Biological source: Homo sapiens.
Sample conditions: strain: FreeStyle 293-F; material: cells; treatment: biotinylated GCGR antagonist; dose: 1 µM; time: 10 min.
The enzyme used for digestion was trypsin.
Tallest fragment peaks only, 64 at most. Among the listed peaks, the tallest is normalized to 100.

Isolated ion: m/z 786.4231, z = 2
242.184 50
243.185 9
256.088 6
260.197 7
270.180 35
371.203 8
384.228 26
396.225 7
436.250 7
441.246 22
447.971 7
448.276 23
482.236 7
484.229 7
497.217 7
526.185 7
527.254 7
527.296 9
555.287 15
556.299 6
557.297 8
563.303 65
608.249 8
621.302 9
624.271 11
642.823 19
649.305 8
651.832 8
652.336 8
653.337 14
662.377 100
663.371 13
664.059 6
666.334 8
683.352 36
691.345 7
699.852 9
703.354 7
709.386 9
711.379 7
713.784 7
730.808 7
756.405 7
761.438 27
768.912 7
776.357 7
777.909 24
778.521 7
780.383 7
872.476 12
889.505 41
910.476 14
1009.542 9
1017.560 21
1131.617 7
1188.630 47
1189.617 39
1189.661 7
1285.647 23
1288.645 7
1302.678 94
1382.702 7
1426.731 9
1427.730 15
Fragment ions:
ion	m/z
y6	662.377
y12	1302.678
y5	563.303
a2	242.184
y11	1188.630
y8	889.505
b6	683.352
b2	270.180
y7	761.438
b3	384.228
p-17^2	777.909
y12-17	1285.647
y4	448.276
b4	441.246
y9	1017.560
y12-18^2	642.823
b5	555.287
b8	910.476
y8-17	872.476
b9	1009.542
y13-17^2	699.852
a5	527.296
y12^2 M+1	652.336
y12^2	651.832
y10-18^2	557.297
y2	260.197
y10	1131.617
y8-18^2	436.250
Sequences that fit:
1. (cam)-VLNGNQQVVDTSLK: 0.75